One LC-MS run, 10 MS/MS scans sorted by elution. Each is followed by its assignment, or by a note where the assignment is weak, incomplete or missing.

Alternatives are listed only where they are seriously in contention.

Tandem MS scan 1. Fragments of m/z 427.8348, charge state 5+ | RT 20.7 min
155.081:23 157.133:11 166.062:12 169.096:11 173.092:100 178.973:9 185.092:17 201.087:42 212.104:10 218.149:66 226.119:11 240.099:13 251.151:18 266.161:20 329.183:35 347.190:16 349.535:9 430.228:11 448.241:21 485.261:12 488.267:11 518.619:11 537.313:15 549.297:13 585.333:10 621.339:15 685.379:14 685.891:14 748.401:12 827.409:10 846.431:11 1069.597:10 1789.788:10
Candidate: AEQTGTLHKPVKPAGATTEAK (90%)
Peaks accounted for:
155.081 23 unknown
157.133 11 unknown
166.062 12 unknown
169.096 11 PA internal
173.092 100 a2
178.973 9 unknown
185.092 17 unknown
201.087 42 b2
212.104 10 unknown
218.149 66 y2
226.119 11 PAG internal
240.099 13 unknown
251.151 18 LH internal
266.161 20 HK internal
329.183 35 y3-H2O
347.190 16 y3
349.535 9 unknown
430.228 11 y4-H2O
448.241 21 y4
485.261 12 unknown
488.267 11 unknown
518.619 11 unknown
537.313 15 unknown
549.297 13 y5
585.333 10 y12²⁺
621.339 15 unknown
685.379 14 b13-H2O²⁺
685.891 14 unknown
748.401 12 unknown
827.409 10 unknown
846.431 11 unknown
1069.597 10 unknown
1789.788 10 unknown

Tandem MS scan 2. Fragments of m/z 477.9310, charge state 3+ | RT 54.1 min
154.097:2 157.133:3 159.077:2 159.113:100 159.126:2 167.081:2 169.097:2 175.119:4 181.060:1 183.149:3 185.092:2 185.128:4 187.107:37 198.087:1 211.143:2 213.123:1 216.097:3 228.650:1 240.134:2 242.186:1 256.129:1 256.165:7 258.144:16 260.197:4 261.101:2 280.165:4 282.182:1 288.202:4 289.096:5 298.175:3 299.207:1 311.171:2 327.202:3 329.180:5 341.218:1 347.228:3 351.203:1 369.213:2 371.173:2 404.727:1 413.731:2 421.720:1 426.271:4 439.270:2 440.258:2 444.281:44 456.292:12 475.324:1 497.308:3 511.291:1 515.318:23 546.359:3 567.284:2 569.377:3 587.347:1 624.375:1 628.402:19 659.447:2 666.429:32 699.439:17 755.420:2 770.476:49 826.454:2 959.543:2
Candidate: SQASVDNALASLKK (60%)
Peaks accounted for:
154.097 2 unknown
157.133 3 unknown
159.077 2 unknown
159.113 100 unknown
159.126 2 unknown
167.081 2 unknown
169.097 2 unknown
175.119 4 unknown
181.060 1 unknown
183.149 3 unknown
185.092 2 unknown
185.128 4 unknown
187.107 37 unknown
198.087 1 b2-H2O
211.143 2 unknown
213.123 1 unknown
216.097 3 b2
228.650 1 unknown
240.134 2 unknown
242.186 1 unknown
256.129 1 unknown
256.165 7 unknown
258.144 16 unknown
260.197 4 unknown
261.101 2 unknown
280.165 4 unknown
282.182 1 unknown
288.202 4 unknown
289.096 5 unknown
298.175 3 unknown
299.207 1 unknown
311.171 2 unknown
327.202 3 unknown
329.180 5 unknown
341.218 1 unknown
347.228 3 unknown
351.203 1 unknown
369.213 2 unknown
371.173 2 unknown
404.727 1 unknown
413.731 2 unknown
421.720 1 unknown
426.271 4 unknown
439.270 2 unknown
440.258 2 unknown
444.281 44 unknown
456.292 12 unknown
475.324 1 y4
497.308 3 unknown
511.291 1 unknown
515.318 23 unknown
546.359 3 y5
567.284 2 unknown
569.377 3 unknown
587.347 1 unknown
624.375 1 unknown
628.402 19 unknown
659.447 2 y6
666.429 32 unknown
699.439 17 unknown
755.420 2 unknown
770.476 49 unknown
826.454 2 unknown
959.543 2 y9
Probably co-isolated: SVAAIAPSLK (2+, m/z 478.79): b2 187.107, b3 258.144, y2 260.197, b4 329.180, y3 347.228, y4 444.281, y5 515.318, y6 628.402, y7 699.439, y8 770.476

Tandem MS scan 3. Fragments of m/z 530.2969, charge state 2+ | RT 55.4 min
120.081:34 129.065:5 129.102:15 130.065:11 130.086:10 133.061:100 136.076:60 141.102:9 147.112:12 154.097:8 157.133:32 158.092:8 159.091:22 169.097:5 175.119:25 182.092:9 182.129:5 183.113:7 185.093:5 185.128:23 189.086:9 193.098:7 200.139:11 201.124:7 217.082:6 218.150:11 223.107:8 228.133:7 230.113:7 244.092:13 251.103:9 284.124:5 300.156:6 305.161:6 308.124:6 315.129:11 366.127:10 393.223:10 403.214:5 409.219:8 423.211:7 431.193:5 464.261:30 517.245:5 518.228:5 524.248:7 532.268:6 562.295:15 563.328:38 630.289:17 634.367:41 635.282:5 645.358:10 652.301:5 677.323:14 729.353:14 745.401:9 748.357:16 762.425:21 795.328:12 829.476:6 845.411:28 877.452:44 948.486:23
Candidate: KWLADDLAK (70%)
Peaks accounted for:
120.081 34 unknown
129.065 5 unknown
129.102 15 y1-H2O
130.065 11 unknown
130.086 10 y1-NH3
133.061 100 unknown
136.076 60 unknown
141.102 9 unknown
147.112 12 y1
154.097 8 unknown
157.133 32 unknown
158.092 8 unknown
159.091 22 imm W
169.097 5 unknown
175.119 25 unknown
182.092 9 unknown
182.129 5 unknown
183.113 7 unknown
185.093 5 unknown
185.128 23 unknown
189.086 9 unknown
193.098 7 unknown
200.139 11 y2-H2O
201.124 7 y2-NH3
217.082 6 unknown
218.150 11 y2
223.107 8 unknown
228.133 7 unknown
230.113 7 unknown
244.092 13 unknown
251.103 9 unknown
284.124 5 unknown
300.156 6 unknown
305.161 6 unknown
308.124 6 unknown
315.129 11 unknown
366.127 10 unknown
393.223 10 unknown
403.214 5 unknown
409.219 8 unknown
423.211 7 unknown
431.193 5 unknown
464.261 30 unknown
517.245 5 unknown
518.228 5 unknown
524.248 7 unknown
532.268 6 unknown
562.295 15 unknown
563.328 38 unknown
630.289 17 unknown
634.367 41 unknown
635.282 5 unknown
645.358 10 unknown
652.301 5 unknown
677.323 14 unknown
729.353 14 b6
745.401 9 y7
748.357 16 unknown
762.425 21 unknown
795.328 12 unknown
829.476 6 unknown
845.411 28 unknown
877.452 44 unknown
948.486 23 unknown
Probably co-isolated: LADQAVAAFR (2+, m/z 531.29): y1 175.119, b2 185.128, b3 300.156, y3 393.223, y4 464.261, y5 563.328, y6 634.367, y7 762.425, y8 877.452, y9 948.486

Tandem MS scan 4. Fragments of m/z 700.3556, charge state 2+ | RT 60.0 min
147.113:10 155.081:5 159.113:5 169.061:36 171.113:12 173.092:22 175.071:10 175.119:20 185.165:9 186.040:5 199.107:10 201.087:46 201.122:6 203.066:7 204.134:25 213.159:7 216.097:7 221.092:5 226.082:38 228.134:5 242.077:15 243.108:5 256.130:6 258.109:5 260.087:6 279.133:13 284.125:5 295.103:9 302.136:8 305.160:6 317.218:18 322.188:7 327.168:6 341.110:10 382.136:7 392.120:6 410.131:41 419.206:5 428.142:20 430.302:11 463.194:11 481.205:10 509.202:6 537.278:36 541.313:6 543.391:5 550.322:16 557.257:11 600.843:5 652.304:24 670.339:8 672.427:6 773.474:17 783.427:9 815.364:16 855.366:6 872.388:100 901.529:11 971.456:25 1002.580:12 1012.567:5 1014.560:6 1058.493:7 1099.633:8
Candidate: unidentified

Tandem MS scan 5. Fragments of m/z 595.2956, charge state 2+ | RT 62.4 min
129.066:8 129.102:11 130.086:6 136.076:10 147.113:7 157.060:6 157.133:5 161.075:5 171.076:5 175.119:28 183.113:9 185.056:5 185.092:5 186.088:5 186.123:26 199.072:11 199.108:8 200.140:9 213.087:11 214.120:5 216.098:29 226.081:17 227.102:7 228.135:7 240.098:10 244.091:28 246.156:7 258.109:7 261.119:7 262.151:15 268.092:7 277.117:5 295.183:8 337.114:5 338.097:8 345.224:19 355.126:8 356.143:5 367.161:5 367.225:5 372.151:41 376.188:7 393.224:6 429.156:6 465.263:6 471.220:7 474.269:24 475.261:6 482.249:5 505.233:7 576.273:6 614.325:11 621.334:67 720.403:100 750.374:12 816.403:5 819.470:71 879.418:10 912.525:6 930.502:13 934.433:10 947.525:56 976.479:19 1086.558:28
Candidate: NVPEEVEAFR (95%)
Peaks accounted for:
129.066 8 unknown
129.102 11 unknown
130.086 6 unknown
136.076 10 unknown
147.113 7 unknown
157.060 6 unknown
157.133 5 unknown
161.075 5 unknown
171.076 5 unknown
175.119 28 y1
183.113 9 unknown
185.056 5 unknown
185.092 5 unknown
186.088 5 unknown
186.123 26 a2
199.072 11 unknown
199.108 8 unknown
200.140 9 unknown
213.087 11 unknown
214.120 5 b2
216.098 29 unknown
226.081 17 unknown
227.102 7 unknown
228.135 7 unknown
240.098 10 unknown
244.091 28 unknown
246.156 7 unknown
258.109 7 unknown
261.119 7 unknown
262.151 15 unknown
268.092 7 unknown
277.117 5 unknown
295.183 8 unknown
337.114 5 unknown
338.097 8 unknown
345.224 19 unknown
355.126 8 unknown
356.143 5 unknown
367.161 5 unknown
367.225 5 unknown
372.151 41 unknown
376.188 7 unknown
393.224 6 y3
429.156 6 unknown
465.263 6 unknown
471.220 7 unknown
474.269 24 unknown
475.261 6 unknown
482.249 5 unknown
505.233 7 y4-NH3
576.273 6 unknown
614.325 11 unknown
621.334 67 y5
720.403 100 unknown
750.374 12 y6
816.403 5 unknown
819.470 71 unknown
879.418 10 y7
912.525 6 unknown
930.502 13 unknown
934.433 10 unknown
947.525 56 unknown
976.479 19 y8
1086.558 28 unknown
Probably co-isolated: NEQVVFEVAR (2+, m/z 595.81): b2 244.091, y2 246.156, y3 345.224, b3 372.151, b4 471.220, y4 474.269, y6 720.403, y7 819.470, y8 947.525

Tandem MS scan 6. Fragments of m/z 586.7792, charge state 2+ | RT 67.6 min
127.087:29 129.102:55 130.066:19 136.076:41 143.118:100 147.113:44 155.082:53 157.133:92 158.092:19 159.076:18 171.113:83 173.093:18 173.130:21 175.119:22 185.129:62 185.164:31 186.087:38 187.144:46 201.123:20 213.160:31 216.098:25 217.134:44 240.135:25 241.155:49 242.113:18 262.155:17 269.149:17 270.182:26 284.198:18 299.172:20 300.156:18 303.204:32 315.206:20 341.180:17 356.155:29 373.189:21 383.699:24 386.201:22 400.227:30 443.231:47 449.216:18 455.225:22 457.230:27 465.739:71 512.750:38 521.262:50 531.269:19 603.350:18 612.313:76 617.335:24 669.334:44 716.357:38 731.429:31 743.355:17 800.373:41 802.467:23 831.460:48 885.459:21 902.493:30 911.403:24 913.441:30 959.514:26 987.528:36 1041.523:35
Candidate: no confident match

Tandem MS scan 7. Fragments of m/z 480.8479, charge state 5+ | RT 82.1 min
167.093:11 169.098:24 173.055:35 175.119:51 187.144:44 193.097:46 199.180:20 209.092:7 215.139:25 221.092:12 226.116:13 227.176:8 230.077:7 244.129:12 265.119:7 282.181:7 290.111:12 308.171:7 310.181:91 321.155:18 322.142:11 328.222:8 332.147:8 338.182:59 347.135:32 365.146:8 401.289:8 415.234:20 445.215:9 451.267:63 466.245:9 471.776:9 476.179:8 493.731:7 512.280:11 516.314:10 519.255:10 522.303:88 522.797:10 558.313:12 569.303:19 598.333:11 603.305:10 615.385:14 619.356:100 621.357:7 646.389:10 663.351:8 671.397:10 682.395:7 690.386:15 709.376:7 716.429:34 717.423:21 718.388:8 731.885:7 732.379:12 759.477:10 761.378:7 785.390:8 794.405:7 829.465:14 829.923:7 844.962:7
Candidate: unknown

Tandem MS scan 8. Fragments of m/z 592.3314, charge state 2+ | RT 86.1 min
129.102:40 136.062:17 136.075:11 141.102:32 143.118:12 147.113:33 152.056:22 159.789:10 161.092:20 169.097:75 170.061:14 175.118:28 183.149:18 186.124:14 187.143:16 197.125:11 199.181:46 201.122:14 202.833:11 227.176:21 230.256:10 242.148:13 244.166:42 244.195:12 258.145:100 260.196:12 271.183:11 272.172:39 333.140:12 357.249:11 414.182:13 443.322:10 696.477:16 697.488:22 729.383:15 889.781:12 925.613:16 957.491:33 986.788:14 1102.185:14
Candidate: IIDIQDELPK (85%)
Peaks accounted for:
129.102 40 y1-H2O
136.062 17 unknown
136.075 11 unknown
141.102 32 unknown
143.118 12 unknown
147.113 33 y1
152.056 22 unknown
159.789 10 unknown
161.092 20 unknown
169.097 75 unknown
170.061 14 unknown
175.118 28 unknown
183.149 18 unknown
186.124 14 unknown
187.143 16 unknown
197.125 11 unknown
199.181 46 a2
201.122 14 unknown
202.833 11 unknown
227.176 21 b2
230.256 10 unknown
242.148 13 unknown
244.166 42 y2
244.195 12 unknown
258.145 100 unknown
260.196 12 unknown
271.183 11 unknown
272.172 39 unknown
333.140 12 unknown
357.249 11 y3
414.182 13 unknown
443.322 10 unknown
696.477 16 unknown
697.488 22 unknown
729.383 15 y6
889.781 12 unknown
925.613 16 unknown
957.491 33 y8
986.788 14 unknown
1102.185 14 unknown

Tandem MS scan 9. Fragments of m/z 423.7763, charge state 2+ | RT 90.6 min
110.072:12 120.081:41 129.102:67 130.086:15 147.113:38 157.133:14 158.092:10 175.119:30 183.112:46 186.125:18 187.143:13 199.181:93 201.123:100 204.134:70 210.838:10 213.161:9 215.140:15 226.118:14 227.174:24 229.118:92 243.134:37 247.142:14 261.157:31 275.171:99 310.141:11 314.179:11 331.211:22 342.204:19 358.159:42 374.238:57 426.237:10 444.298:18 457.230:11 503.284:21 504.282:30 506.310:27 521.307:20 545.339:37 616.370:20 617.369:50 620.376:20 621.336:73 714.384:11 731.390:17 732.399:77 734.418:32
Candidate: unidentified
Part of the spectrum fits: IDIEVQK (2+, m/z 422.74): y1 147.113, b2 229.118, y2 275.171, b3 342.204, y3 374.238, y4 503.284, y5 616.370, y6 731.390

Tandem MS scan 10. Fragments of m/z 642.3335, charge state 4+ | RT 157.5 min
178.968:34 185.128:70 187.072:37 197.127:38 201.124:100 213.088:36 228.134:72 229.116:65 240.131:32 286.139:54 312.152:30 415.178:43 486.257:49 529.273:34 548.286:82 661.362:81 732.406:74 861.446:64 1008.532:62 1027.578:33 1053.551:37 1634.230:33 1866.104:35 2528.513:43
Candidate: unidentified

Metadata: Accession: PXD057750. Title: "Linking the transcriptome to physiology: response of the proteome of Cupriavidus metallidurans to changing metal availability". The sample analysed here came from Cupriavidus metallidurans CH34. The digesting enzyme was trypsin. MS/MS on Orbitrap Exploris 480, fragmentation by HCD.